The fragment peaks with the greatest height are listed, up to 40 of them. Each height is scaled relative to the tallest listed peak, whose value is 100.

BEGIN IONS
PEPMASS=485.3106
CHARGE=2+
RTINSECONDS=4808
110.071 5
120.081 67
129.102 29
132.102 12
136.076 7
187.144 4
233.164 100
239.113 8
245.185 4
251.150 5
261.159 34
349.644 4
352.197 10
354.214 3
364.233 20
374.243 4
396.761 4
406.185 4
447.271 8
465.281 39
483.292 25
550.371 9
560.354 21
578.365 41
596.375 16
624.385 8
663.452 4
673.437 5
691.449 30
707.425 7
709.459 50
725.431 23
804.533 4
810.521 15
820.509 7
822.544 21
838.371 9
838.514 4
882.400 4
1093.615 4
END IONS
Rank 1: FLLLHTLL (prob. 99%)
Elemental formula: C49H80N10O10
Monoisotopic mass: 968.6059 Da
Error: +0.8 ppm
Share of listed intensity explained: 83%
Bonds covered: 7 of 7
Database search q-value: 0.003
Residues whose order the peaks leave open: none
Fragment ions:
- Imm-H, 110.071
- Imm-F, 120.081
- y1, 132.102
- a2, 233.164
- int(HT), 239.113
- y2, 245.185
- int(LH), 251.150
- b2, 261.159
- int(LHT), 352.197
- b6-H2O++, 354.214
- int(LLH), 364.233
- b3, 374.243
- y4-H2O, 465.281
- y4, 483.292
- y5-H2O, 578.365
- y5, 596.375
- b5, 624.385
- y6-H2O, 691.449
- b6-H2O, 707.425
- y6, 709.459
- b6, 725.431
- y7-H2O, 804.533
- a7, 810.521
- b7-H2O, 820.509
- y7, 822.544
- b7, 838.514

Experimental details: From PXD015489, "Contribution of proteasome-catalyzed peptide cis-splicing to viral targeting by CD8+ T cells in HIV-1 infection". The sample is from Homo sapiens. Digestion: none; peptides measured without protease treatment. Instrument | Orbitrap Fusion Lumos.